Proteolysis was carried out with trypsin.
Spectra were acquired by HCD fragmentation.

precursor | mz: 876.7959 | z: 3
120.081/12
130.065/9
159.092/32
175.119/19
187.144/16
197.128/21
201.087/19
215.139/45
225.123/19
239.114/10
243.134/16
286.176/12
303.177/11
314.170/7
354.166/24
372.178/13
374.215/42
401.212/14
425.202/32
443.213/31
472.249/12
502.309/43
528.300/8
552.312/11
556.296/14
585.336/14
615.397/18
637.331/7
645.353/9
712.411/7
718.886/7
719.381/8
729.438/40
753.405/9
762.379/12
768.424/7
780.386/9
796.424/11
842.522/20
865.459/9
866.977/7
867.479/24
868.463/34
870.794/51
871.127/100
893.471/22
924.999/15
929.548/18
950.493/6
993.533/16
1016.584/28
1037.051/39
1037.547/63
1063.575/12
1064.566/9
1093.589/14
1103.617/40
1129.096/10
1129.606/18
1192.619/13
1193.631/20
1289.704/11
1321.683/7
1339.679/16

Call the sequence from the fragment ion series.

A precursor at m/z 876.7959 with charge 3+ means a neutral mass of 2627.366 Da.

y ladder (C-terminus first), start = water + proton (19.018):
y1 175.119: +156.101 = R
y2 303.177: +128.058 = Q
y3 374.215: +71.038 = A
y4 502.309: +128.094 = K
y5 615.397: +113.088 = L/I
y6 729.438: +114.041 = N
y7 842.522: +113.084 = L/I
y8 929.548: +87.026 = S
y9 1016.584: +87.036 = S
y10 1103.617: +87.033 = S
y11 1289.704: +186.087 = W
How far from the last y ion to MH+? 1338.67 = a gap, not read here

b ladder from the N-terminus, baseline proton = 1.007:
b2 243.134: +242.127 = possibly E + L/I, or K + N (order not shown)
b3 372.178: +129.044 = E
b4 443.213: +71.035 = A
b5 556.296: +113.083 = L/I
b7 780.386: +224.090 = possibly H + S (order not shown)
b8 893.471: +113.085 = L/I
b9 950.493: +57.022 = G
b10 1063.575: +113.082 = L/I
b11 1192.619: +129.044 = E
b12 1339.679: +147.060 = F

Putting the steps together: [gap 242.127]EAL[gap 224.090]LGLEFWSSSLNLKAQR. This is not a full sequence. Each L may be isoleucine.

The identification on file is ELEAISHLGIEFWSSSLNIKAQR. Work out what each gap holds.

242.127 Da is EL, whose residues add up to 242.127.
224.090 Da is SH, whose residues add up to 224.091.
The whole peptide comes to 2627.371 Da, against 2627.366 measured.

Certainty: confident
Identified fragments: 120.081 imm. F, 159.092 imm. W, 175.119 y1, 201.087 EA internal, 215.139 a2, 225.123 b2-H2O, 243.134 b2, 303.177 y2, 314.170 LEA internal, 354.166 b3-H2O, 372.178 b3, 374.215 y3, 425.202 b4-H2O, 443.213 b4, 502.309 y4, 528.300 a5, 552.312 y10^2, 556.296 b5, 615.397 y5, 645.353 y11^2, 712.411 y6-NH3, 718.886 y12^2, 729.438 y6, 762.379 b7-H2O, 780.386 b7, 842.522 y7, 868.463 y15^2, 870.794 precursor-H2O^3, 871.127 precursor-NH3^3, 893.471 b8, 924.999 y16^2, 929.548 y8, 950.493 b9, 993.533 y17^2, 1016.584 y9, 1037.051 y18^2, 1037.547 y18^2 isotope, 1063.575 b10, 1093.589 y19^2, 1103.617 y10, 1129.096 y20^2, 1129.606 y20^2 isotope, 1192.619 b11, 1193.631 y21^2, 1289.704 y11, 1321.683 b12-H2O, 1339.679 b12